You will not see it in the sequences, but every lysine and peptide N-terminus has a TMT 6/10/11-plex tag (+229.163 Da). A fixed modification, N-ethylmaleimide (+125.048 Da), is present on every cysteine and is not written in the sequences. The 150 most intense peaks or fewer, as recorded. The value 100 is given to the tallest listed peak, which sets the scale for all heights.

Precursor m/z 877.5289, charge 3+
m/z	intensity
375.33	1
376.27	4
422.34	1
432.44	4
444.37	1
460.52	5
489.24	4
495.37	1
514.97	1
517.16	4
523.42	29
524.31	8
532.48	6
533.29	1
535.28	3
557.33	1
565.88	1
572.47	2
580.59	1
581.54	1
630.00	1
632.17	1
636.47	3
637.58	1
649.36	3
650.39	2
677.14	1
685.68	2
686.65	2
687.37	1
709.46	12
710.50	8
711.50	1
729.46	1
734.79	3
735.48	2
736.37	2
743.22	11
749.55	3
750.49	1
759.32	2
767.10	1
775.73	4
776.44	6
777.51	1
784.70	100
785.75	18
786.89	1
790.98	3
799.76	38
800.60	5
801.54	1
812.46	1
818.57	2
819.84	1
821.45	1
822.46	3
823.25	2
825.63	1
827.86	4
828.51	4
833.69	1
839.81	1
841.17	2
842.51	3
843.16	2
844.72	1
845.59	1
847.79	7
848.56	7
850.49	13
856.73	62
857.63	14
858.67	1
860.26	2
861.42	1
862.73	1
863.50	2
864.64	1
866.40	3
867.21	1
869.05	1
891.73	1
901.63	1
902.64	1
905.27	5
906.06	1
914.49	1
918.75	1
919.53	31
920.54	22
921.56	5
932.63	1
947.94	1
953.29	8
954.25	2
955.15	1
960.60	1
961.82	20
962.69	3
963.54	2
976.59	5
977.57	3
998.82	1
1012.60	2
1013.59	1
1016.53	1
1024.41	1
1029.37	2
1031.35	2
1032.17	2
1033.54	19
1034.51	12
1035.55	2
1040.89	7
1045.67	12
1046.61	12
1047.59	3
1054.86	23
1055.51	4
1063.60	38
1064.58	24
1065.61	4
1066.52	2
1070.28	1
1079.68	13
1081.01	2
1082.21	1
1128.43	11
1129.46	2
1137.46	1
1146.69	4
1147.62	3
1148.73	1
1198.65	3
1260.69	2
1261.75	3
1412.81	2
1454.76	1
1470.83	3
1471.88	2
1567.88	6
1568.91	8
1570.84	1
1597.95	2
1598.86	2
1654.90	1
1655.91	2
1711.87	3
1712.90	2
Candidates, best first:
1) VGHILNLSPPLNLNPLWFK (prob. 0.99)
Molecular formula: C121[13C]8H202N28[15N]2O28
Calculated monoisotopic mass: 2629.5514 Da
Error: +5.1 ppm
Explained intensity: 60%
Cleavages seen: 13 of 18
Residues the ladder does not order: V1-I4, P10-L11, W17-F18
Peaks accounted for: 376.27 -> y1 | 709.46 -> y3 | 822.46 -> y4 | 919.53 -> y5 | 1033.54 -> y6 | 1146.69 -> y7 | 1260.69 -> y8 | 1470.83 -> y10 | 1567.88 -> y11 | 784.70 -> y11²⁺ | 636.47 -> b4 | 749.55 -> b5 | 432.44 -> b6²⁺ | 976.59 -> b7 | 1063.60 -> b8 | 532.48 -> b8²⁺ | 743.22 -> b12²⁺ | 799.76 -> b13²⁺ | 1711.87 -> b14 | 856.73 -> b14²⁺ | 905.27 -> b15²⁺ | 961.82 -> b16²⁺ | 1128.43 -> b18²⁺ | 523.42 -> y2 or b3 | 1054.86 -> y16²⁺ or b17²⁺ | 637.58 -> b4 13C | 750.49 -> b5 13C | 920.54 -> y5 13C | 977.57 -> b7 13C | 1034.51 -> y6 13C | 1064.58 -> b8 13C | 1471.88 -> y10 13C | 1712.90 -> b14 13C

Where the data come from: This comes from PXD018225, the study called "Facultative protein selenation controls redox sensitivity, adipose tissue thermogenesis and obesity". Sampled organism(s): Mus musculus. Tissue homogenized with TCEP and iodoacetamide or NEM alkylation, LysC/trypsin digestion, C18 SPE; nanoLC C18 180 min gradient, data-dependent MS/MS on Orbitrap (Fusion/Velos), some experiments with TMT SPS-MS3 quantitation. Protein digestion was performed with trypsin. Measured on LTQ Orbitrap Velos (CID). The fragment scans are low resolution (about ±0.5 m/z).